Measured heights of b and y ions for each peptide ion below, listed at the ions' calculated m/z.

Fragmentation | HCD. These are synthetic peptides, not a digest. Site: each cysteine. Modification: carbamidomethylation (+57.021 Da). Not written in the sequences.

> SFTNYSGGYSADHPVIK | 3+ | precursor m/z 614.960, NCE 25
147.113  9.8 y1
235.108  46.3 b2
260.197  4.9 y2
297.192  2.4 y5^2
336.155  11.0 b3
390.224  1.2 y7^2
433.740  6.1 y8^2
450.198  2.4 b4
456.318  17.1 y4
515.272  3.7 y9^2
543.783  6.1 y10^2
572.293  28.1 y11^2
593.377  8.5 y5
613.262  4.9 b5
615.809  87.8 y12^2
697.341  53.7 y13^2
708.404  6.1 y6
754.362  39.0 y14^2
779.441  7.3 y7
804.886  100.0 y15^2
866.473  15.9 y8
1029.536  2.4 y9
1086.558  2.4 y10
1143.579  7.3 y11
1230.611  8.5 y12
1393.675  1.2 y13

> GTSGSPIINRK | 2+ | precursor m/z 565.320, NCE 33
159.076  7.0 b2
246.108  2.0 b3
303.130  2.0 b4
303.214  2.0 y2
370.742  35.0 y6^2
390.162  5.0 b5
414.259  7.0 y7^2
417.257  10.0 y3
442.769  4.0 y8^2
486.285  13.0 y9^2
530.341  23.0 y4
536.809  3.0 y10^2
643.425  12.0 y5
740.478  100.0 y6
827.510  12.0 y7
884.531  19.0 y8
971.563  21.0 y9

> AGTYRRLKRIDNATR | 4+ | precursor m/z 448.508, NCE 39
129.066  14.8 b2
175.119  63.9 y1
230.114  3.3 b3
276.167  31.2 y2
347.204  36.1 y3
353.193  11.5 b6^2
362.884  1.6 y9^3
368.225  9.8 b9^3
405.919  4.9 b10^3
414.918  13.1 y10^3
423.233  6.6 y7^2
444.262  95.1 b11^3
461.247  100.0 y4
473.783  8.2 b8^2
482.276  21.3 b12^3
487.281  13.1 y8^2
505.955  3.3 b13^3
521.306  4.9 y12^3
539.638  8.2 b14^3
543.823  29.5 y9^2
551.833  4.9 b9^2
554.989  6.6 y13^3
573.996  11.5 y14^3
576.274  21.3 y5
608.375  3.3 b10^2
621.873  26.2 y10^2
665.889  3.3 b11^2
689.358  13.1 y6
722.910  3.3 b12^2

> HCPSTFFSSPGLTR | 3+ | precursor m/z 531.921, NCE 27
175.119  4.0 y1
272.166  54.0 y5^2
298.097  22.0 b2
315.682  8.0 y6^2
365.652  3.0 b6^2
389.251  3.0 y3
439.187  5.0 b7^2
446.272  16.0 y4
482.182  4.0 b4
482.703  5.0 b8^2
543.325  100.0 y5
583.229  28.0 b5
630.357  34.0 y6
717.389  64.0 y7
730.298  71.0 b6
864.457  21.0 y8
877.366  14.0 b7
964.398  4.0 b8
1011.526  2.0 y9
1051.430  4.0 b9

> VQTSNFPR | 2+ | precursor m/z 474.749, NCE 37
175.119  10.0 y1
228.134  21.0 b2
272.172  31.0 y2
329.182  2.0 b3
416.214  18.0 b4
419.240  14.0 y3
533.283  11.0 y4
620.315  31.0 y5
677.325  9.0 b6
721.363  100.0 y6
849.421  10.0 y7

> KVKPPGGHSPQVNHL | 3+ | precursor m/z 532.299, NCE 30
132.102  13.0 y1
228.171  18.0 b2
269.161  14.0 y2
354.195  16.0 y6^2
356.266  14.0 b3
383.204  6.0 y3
397.711  11.0 y7^2
401.240  18.0 b8^2
444.756  37.0 b9^2
466.241  6.0 y8^2
482.272  6.0 y4
571.789  14.0 y11^2
606.846  7.0 b12^2
620.315  100.0 y12^2
663.867  23.0 b13^2
684.363  37.0 y13^2
707.383  42.0 y6
732.397  13.0 b14^2
733.897  24.0 y14^2
794.416  19.0 y7

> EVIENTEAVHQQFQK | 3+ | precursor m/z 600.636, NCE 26
147.113  3.0 y1
229.118  22.0 b2
275.171  2.0 y2
342.202  2.0 b3
408.212  3.0 y6^2
422.240  3.0 y3
457.746  2.0 y7^2
493.264  6.0 y8^2
550.298  2.0 y4
557.786  9.0 y9^2
608.309  25.0 y10^2
665.331  71.0 y11^2
678.357  5.0 y5
729.852  100.0 y12^2
786.394  73.0 y13^2
815.416  11.0 y6
835.928  2.0 y14^2
914.484  4.0 y7
985.521  4.0 y8
1114.564  2.0 y9

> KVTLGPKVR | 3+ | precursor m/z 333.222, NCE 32
175.119  31.0 y1
228.171  2.0 b2
250.171  20.0 y4^2
274.187  20.0 y2
278.682  35.0 y5^2
329.218  4.0 b3
335.224  22.0 y6^2
385.748  27.0 y7^2
402.282  27.0 y3
435.282  12.0 y8^2
499.335  32.0 y4
556.357  100.0 y5
669.441  41.0 y6
770.488  19.0 y7

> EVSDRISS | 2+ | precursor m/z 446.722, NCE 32
106.050  12.0 y1
193.082  11.0 y2
229.118  4.0 b2
431.177  4.0 b4
462.267  12.0 y4
577.294  18.0 y5
587.278  4.0 b5
664.326  100.0 y6
763.394  4.0 y7